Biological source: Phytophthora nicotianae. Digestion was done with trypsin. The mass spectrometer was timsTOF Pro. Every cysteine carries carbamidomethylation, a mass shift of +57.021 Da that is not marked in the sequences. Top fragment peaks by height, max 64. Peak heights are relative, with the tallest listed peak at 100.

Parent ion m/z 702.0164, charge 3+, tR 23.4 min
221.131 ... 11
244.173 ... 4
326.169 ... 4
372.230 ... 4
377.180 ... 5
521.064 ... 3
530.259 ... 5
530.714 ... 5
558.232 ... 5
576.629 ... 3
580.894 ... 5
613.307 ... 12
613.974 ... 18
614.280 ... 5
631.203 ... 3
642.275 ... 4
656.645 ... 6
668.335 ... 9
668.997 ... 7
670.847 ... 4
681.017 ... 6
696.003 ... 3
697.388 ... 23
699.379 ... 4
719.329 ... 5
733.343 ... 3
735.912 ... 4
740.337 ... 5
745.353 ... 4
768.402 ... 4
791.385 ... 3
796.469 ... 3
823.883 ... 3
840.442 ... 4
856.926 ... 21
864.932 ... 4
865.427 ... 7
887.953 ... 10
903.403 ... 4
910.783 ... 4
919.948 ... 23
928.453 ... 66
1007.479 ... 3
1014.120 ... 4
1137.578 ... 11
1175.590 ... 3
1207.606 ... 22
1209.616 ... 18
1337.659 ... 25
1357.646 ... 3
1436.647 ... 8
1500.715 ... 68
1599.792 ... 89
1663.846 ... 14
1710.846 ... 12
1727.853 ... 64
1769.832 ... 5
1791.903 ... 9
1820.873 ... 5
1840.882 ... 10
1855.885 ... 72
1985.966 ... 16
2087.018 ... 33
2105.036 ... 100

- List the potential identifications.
  TFQQVYEAGHM(+15.99)VPLDQPK (prob. 0.95)

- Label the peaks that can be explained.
  - 1599.792: y14+
- 1855.885: y16+
- 1500.715: y13+
- 928.453: y16++
- 1727.853: y15+
- 1337.659: y12+
- 919.948: y16-NH3++
- 697.388: y6+
- 1985.966: y17-NH3+
- 1663.846: y15-CH4SO+
- 1710.846: y15-NH3+
- 1137.578: y10+
- 221.131: a2+
- 668.335: y17+++
- 1791.903: y16-CH4SO+
- 377.180: b3+
- 372.230: y3+
- 796.469: y7+
- 791.385: y14-H2O++
- 696.003: p-H2O+++